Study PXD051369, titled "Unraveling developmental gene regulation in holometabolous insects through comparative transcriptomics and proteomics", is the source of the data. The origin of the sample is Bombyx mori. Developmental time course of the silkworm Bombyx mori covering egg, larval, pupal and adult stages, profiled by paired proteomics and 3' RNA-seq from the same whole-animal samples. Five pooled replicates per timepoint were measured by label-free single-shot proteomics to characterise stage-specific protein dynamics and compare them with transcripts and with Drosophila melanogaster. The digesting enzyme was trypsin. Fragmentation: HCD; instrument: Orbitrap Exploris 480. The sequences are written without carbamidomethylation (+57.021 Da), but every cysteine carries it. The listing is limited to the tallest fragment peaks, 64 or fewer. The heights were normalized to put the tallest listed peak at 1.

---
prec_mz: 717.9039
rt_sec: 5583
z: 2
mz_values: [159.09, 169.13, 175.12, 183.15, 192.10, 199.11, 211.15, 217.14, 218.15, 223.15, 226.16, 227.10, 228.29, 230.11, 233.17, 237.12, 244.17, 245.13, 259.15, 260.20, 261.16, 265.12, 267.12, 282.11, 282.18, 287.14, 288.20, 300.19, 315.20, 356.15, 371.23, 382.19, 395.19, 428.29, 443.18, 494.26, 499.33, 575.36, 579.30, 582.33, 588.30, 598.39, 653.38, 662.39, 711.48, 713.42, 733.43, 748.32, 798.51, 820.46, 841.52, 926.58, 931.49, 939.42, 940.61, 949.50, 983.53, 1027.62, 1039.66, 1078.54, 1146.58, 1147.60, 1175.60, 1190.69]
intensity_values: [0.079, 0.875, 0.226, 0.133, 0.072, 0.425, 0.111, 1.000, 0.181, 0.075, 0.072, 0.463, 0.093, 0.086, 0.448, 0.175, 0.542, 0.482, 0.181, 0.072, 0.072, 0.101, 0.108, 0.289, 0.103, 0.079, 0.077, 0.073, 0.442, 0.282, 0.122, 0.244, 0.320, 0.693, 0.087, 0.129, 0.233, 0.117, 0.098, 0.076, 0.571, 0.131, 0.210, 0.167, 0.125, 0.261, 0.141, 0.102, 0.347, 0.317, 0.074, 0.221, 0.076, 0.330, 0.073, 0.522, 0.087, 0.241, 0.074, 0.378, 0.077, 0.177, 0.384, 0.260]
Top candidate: LMYTQSLVAIAPK (prob. 99%)
Mods: none
Mass error: -1.4 ppm
Matched intensity: 34%
Bonds covered: 10 of 12
Stretches of unproven order: L1-M2, P12-K13
Peak identities:
a2+: 217.14
y4+: 428.29
y2+: 244.17
b2+: 245.13
y3+: 315.20
y8+: 798.51
y11+: 1190.69
y10+: 1027.62
y5+: 499.33
y9+: 926.58
y6+: 598.39
y7+: 711.48
internal SLVA: 371.23
internal IAP: 282.18
internal SLV: 300.19
y2-H2O+: 226.16
Likely interfering peptide: LFPEESASFPLAK, 2+, precursor 718.38. Ions: y2+ 218.15, b2+ 261.16, y5+ 575.36, y6+ 662.39, y7+ 733.43, y8+ 820.46, y9+ 949.50, y10+ 1078.54, y11+ 1175.60